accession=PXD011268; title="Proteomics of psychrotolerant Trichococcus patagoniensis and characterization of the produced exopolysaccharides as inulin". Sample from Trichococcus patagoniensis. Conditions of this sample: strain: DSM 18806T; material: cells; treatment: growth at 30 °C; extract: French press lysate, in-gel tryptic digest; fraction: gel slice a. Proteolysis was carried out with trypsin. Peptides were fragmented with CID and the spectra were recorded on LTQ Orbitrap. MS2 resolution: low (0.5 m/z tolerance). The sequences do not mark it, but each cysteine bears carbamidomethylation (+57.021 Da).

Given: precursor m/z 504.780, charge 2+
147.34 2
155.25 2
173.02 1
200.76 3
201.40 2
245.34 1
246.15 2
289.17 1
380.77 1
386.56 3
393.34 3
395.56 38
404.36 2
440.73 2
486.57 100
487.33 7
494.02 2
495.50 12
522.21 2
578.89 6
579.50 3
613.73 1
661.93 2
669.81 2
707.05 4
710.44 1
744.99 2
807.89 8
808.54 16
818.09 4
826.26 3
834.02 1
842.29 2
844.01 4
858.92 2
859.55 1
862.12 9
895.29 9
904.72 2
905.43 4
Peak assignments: 707.05 = y5, 808.54 = y6, 895.29 = y7, 200.76 = b2, 862.12 = b7, 395.56 = y6-18^2, 744.99 = b6-18, 495.50 = precursor-18^2
Rank 1: ISTQWFVK - 0.99
Mods: none
Elemental formula: C49H73N11O12
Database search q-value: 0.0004
Organism: Trichococcus patagoniensis
Precursor neutral mass: 1007.545 Da